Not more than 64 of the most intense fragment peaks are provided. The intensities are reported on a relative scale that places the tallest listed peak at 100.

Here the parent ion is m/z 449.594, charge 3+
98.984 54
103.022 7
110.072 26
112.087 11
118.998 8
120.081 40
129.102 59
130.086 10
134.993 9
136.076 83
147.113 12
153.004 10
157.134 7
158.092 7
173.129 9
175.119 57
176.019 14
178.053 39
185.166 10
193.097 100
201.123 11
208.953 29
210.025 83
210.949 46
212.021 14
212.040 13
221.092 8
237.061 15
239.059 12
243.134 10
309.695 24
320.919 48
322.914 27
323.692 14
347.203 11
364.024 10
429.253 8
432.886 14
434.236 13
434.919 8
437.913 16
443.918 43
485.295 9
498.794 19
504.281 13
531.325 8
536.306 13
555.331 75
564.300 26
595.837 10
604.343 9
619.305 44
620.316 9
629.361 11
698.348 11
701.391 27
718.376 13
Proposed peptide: GYLRRPGLSATR - confident, 99%
Molecular formula: C58H99N21O16; Calculated monoisotopic mass: 1345.7579 Da; Matched intensity: 36%; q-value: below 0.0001; From protein: Pyoverdine synthetase D (pvdD, Q9I182); Protein's organism: Pseudomonas aeruginosa; Neutral mass: 1345.760 Da; Order not fixed by the main ion series: G1-Y2, L3-R4, G7-L8
Peaks accounted for: [(175.119, "y1 +R"), (347.203, "y3 +AT"), (434.236, "y4 +S"), (604.343, "y6 +GL"), (701.391, "y7 +P"), (429.253, "y8²⁺ +R"), (221.092, "b2 +GY"), (323.692, "b5²⁺ +LRR"), (536.306, "b10²⁺"), (158.092, "y1-NH3"), (555.331, "y10-NH3²⁺"), (193.097, "a2"), (443.918, "precursor-NH3³⁺"), (112.087, "immonium R-NH3"), (136.076, "immonium Y")]

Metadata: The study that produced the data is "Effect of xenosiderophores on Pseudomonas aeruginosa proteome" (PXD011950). The sample was sourced from Pseudomonas aeruginosa PAO1. Proteins were cut into peptides with trypsin. These spectra were measured on Q Exactive.